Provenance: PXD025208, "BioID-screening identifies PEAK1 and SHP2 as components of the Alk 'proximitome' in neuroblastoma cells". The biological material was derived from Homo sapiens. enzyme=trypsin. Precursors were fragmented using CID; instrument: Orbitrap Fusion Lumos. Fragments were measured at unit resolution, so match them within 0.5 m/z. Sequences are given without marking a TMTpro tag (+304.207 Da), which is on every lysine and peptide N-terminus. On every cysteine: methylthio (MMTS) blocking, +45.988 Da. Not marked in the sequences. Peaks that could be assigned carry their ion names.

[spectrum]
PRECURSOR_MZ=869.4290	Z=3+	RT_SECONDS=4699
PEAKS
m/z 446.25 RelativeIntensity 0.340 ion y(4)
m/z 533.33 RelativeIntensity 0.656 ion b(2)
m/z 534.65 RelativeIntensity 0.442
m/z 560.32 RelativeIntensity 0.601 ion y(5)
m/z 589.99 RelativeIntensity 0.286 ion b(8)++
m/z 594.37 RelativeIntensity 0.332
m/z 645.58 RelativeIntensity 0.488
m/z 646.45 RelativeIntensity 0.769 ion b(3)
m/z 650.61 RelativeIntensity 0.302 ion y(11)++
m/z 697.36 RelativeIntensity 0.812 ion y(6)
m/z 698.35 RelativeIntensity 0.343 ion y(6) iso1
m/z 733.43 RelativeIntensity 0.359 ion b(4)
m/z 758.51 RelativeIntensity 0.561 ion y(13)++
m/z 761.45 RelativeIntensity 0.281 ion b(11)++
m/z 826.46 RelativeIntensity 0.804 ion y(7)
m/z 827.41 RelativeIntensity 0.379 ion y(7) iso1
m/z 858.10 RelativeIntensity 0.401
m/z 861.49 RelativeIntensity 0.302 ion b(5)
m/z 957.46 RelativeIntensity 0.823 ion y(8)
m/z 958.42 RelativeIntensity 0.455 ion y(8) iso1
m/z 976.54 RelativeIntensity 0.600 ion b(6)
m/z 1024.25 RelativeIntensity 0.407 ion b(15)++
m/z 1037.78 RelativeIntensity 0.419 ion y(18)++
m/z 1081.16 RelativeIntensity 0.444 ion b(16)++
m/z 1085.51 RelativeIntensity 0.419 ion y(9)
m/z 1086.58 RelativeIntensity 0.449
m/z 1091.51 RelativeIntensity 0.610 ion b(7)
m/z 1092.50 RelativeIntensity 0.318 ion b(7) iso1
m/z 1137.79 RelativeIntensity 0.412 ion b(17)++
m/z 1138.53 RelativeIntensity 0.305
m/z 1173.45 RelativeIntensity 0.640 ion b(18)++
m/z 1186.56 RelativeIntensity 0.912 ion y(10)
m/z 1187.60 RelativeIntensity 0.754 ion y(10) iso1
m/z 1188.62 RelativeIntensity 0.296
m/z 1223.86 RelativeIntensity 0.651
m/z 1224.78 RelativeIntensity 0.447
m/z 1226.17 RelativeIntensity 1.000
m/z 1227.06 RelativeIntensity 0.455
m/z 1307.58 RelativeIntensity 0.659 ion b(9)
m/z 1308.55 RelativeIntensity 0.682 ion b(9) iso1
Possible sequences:
#1 LDISQDDSEITQMEHNLASR [secure, 99%]
Modified residues: only the fixed ones
Theoretical neutral mass: 2605.2614 Da
Explained intensity: 74%
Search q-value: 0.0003
Species: Homo sapiens
Neutral mass: 2605.265 Da